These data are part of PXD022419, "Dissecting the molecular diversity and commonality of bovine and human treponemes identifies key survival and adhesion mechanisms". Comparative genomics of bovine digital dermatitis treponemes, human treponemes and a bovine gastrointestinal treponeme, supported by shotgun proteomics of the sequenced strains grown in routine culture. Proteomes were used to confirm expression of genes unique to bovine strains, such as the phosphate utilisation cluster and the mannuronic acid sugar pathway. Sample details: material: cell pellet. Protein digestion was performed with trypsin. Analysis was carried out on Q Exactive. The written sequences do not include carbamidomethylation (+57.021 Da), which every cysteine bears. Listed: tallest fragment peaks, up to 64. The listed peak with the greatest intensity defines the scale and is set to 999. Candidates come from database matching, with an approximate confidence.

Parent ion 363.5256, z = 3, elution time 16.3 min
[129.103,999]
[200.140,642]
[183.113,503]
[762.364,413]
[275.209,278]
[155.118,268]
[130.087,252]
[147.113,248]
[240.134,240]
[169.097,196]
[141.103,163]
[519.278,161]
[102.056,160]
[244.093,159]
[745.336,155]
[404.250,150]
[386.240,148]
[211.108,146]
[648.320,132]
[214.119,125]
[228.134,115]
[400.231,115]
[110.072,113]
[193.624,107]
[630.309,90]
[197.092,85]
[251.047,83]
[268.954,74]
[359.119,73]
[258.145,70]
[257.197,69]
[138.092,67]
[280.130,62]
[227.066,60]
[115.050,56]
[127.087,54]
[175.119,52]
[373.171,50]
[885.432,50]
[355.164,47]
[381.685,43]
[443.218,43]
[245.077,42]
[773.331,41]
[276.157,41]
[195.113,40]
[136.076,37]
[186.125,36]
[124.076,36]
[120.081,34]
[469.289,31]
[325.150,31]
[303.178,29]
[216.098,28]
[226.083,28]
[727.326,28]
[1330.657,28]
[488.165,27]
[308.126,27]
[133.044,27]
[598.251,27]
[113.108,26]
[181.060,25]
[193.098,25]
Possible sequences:
1) VNLNEDEKK (secure)
Chemical formula: C45H77N13O18 | Precursor error: +3.7 ppm | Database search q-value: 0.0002 | Protein match: HAMP domain-containing protein (HMPREF9195_01860, A0AA87TEF3) | Order taken from the database: V1-N2
Peak labels: {"E immonium": 102.056, "y(1)-H2O": 129.103, "y(1)-NH3": 130.087, "y(1)": 147.113, "a(2)": 186.125, "y(3)-H2O^2": 193.624, "b(2)-NH3": 197.092, "b(2)": 214.119, "y(2)-H2O": 257.197, "y(2)": 275.209, "internal-NED": 359.119, "y(6)-NH3^2": 373.171, "y(6)^2": 381.685, "y(3)-H2O": 386.240, "y(3)": 404.250, "internal-NEDE": 488.165, "y(4)": 519.278, "y(5)-H2O": 630.309, "y(5)": 648.320, "y(6)-NH3": 745.336, "y(6)": 762.364}